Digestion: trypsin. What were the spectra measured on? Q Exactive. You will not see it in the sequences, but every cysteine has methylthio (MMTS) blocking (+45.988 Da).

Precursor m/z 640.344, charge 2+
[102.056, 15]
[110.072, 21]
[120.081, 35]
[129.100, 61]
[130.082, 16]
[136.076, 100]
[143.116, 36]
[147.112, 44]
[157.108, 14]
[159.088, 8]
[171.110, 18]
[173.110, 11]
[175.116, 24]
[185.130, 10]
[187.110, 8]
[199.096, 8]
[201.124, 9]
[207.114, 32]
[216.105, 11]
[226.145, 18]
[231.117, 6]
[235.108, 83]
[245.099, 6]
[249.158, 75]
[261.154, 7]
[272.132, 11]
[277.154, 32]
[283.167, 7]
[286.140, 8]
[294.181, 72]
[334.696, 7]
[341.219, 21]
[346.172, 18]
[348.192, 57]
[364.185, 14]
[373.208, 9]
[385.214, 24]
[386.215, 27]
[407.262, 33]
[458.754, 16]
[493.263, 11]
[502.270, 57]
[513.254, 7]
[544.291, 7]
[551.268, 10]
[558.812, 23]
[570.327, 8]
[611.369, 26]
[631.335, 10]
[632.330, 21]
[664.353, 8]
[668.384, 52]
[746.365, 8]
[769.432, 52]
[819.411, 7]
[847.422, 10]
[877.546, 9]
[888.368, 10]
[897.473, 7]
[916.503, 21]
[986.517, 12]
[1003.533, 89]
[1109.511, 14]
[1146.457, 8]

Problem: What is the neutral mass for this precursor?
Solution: Neutral mass: 1278.673 Da; formula: (m/z − 1.00728) × 2.

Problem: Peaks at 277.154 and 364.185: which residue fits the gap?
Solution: That is a gap of 87.031, so it matches serine (S) (residue mass 87.032).

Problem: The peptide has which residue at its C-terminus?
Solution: It is arginine (R).

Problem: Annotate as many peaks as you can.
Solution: 175.116 y_1+, 386.215 y_3+, 611.369 y_5+, 668.384 y_6+, 334.696 y_6++, 769.432 y_7+, 916.503 y_8+, 458.754 y_8++, 1003.533 y_9+, 502.270 y_9++, 558.812 y_10++, 277.154 b_2+, 364.185 b_3+, 157.108 y_1-H2O+, 272.132 y_2-NH3+, 493.263 y_9-H2O++, 249.158 a_2+, 631.335 p-H2O++, 201.124 internal-LS, 207.114 internal-SF-CO, 235.108 internal-SF, 348.192 internal-LSF, 120.081 F immonium, 136.076 Y immonium

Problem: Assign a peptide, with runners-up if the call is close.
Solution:
1. YLSFTGPKPNR | confident, 99%

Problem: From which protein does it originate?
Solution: Amine oxidase (AOC3, A0A1D5PTV1), residues 576 to 586.